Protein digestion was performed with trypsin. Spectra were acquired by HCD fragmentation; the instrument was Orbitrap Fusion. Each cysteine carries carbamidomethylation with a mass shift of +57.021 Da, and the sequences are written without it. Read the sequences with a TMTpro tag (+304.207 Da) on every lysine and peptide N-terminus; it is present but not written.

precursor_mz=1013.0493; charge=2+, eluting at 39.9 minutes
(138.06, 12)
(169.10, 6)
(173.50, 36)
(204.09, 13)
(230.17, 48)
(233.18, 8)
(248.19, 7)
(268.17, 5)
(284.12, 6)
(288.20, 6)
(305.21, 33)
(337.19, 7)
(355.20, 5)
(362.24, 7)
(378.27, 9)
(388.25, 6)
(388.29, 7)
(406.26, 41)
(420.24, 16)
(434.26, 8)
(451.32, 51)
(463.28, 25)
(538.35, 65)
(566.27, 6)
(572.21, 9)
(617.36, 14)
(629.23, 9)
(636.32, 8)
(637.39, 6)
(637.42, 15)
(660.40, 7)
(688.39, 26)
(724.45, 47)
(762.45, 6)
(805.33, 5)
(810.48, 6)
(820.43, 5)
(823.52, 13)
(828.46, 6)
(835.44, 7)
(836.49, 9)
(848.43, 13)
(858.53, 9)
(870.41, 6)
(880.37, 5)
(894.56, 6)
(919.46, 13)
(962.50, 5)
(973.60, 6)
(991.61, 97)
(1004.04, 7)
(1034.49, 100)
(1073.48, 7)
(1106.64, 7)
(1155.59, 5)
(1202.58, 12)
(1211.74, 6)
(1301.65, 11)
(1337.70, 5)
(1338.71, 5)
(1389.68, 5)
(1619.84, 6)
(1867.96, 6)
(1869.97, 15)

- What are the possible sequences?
  #1 TGPGACADPAVSVSK (prob. 99%)

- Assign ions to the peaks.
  {"1034.49": "b8", "991.61": "y7", "538.35": "y2", "451.32": "y1", "724.45": "y4", "406.26": "b1", "305.21": "tag ion", "688.39": "b5", "463.28": "b2", "637.42": "y3", "617.36": "b4", "848.43": "b6", "823.52": "y5", "919.46": "b7", "1202.58": "b10", "1301.65": "b11", "572.21": "internal PGACAD", "378.27": "a1", "1106.64": "y8", "660.40": "a5", "1004.04": "prec-H2O²⁺", "284.12": "internal ADP", "973.60": "y7-H2O", "1619.84": "y14", "169.10": "internal PA", "894.56": "y6", "820.43": "a6", "355.20": "internal PAVS", "268.17": "internal PAV", "1338.71": "y10 iso1", "1337.70": "y10"}

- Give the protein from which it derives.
  Deoxyuridine 5'-triphosphate nucleotidohydrolase (Dut, P70583), residues 43 to 57.

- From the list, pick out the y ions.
  y1, y2, y3, y4, y5, y6, y7, y8, y10 and y14.

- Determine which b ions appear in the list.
  b1, b2, b4, b5, b6, b7, b8, b10 and b11.

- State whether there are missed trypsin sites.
  No, none.